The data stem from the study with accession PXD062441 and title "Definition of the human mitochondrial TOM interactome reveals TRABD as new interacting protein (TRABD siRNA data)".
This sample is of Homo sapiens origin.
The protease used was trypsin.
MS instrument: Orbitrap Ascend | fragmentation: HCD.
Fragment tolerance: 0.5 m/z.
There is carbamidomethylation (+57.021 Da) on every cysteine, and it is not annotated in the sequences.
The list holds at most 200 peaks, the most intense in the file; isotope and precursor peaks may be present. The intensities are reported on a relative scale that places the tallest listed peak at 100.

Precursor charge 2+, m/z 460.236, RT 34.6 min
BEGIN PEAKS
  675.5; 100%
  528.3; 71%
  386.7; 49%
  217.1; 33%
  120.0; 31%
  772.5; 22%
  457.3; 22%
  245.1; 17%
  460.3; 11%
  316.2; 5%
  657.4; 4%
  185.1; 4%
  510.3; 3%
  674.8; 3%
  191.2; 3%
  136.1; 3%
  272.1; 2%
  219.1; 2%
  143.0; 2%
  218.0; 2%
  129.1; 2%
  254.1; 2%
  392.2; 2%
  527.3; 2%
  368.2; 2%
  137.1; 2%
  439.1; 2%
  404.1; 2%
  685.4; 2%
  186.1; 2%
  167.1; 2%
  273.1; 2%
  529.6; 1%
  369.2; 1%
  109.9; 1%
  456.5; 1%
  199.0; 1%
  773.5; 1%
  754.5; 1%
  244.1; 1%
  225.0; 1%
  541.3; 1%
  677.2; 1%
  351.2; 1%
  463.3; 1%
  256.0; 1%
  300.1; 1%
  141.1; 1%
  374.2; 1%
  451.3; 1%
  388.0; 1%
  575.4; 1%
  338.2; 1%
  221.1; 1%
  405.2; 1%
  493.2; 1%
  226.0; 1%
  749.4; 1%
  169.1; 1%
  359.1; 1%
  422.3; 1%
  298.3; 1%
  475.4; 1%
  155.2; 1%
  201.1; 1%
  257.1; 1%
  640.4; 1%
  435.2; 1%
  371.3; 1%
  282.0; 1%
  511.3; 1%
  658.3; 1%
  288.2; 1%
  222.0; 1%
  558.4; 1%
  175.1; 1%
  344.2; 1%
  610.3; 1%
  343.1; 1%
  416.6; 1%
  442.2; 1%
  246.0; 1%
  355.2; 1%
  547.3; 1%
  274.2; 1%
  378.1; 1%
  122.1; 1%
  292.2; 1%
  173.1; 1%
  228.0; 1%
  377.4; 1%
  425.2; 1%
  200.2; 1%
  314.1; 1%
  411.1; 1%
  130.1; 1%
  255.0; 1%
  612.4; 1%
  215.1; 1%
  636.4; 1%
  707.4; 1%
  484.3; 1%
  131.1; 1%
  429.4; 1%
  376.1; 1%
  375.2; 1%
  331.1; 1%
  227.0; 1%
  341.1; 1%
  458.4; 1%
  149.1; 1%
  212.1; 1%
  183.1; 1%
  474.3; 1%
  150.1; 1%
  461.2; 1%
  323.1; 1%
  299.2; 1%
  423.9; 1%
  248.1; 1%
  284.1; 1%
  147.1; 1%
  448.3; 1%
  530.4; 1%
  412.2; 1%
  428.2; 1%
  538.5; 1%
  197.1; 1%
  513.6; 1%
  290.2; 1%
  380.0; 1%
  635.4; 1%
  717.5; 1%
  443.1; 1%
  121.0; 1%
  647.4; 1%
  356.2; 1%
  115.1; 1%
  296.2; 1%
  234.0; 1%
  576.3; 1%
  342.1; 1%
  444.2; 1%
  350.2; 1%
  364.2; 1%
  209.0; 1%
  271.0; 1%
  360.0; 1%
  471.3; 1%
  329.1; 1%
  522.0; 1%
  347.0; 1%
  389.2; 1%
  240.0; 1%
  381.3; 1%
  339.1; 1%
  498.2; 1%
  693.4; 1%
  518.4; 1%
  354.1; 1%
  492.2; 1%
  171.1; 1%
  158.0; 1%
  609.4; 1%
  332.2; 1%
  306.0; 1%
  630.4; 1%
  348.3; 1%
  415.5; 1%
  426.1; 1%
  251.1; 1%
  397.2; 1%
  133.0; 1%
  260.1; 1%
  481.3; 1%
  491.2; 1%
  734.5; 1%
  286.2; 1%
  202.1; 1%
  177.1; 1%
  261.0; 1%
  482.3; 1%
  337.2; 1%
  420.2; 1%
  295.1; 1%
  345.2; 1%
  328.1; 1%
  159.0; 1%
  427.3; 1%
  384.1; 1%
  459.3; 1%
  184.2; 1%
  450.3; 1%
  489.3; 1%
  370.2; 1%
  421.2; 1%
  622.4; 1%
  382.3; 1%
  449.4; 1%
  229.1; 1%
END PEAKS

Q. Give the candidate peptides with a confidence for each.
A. FPFAANSR[Label:13C(6)15N(4)] - 99%

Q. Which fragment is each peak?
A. [(185.1, "y1"), (217.1, "a2"), (245.1, "b2"), (272.1, "y2"), (386.7, "y7 2+"), (457.3, "y4"), (458.4, "y4 iso1"), (510.3, "y5-H2O"), (511.3, "y5-H2O iso1"), (528.3, "y5"), (657.4, "y6-H2O"), (658.3, "y6-H2O iso1"), (675.5, "y6"), (772.5, "y7"), (773.5, "y7 iso1")]